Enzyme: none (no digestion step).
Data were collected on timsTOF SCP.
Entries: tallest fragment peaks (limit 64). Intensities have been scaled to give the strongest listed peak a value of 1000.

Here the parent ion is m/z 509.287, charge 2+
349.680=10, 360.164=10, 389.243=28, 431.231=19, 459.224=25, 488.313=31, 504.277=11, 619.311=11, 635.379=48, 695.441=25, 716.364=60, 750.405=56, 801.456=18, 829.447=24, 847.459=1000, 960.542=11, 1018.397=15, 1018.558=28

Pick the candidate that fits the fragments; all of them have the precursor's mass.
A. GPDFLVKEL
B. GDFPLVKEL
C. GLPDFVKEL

GLPDFVKEL, listed as C. Count the b and y ions that match: 3 for A, 3 for B and 6 for C.

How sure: 0.99
Annotation:
389.24 → y3
459.22 → int PDFV
488.31 → y4
504.28 → int FVKE
635.38 → y5
716.36 → int PDFVKE
750.41 → y6
829.45 → y7-H2O
847.46 → y7
960.54 → y8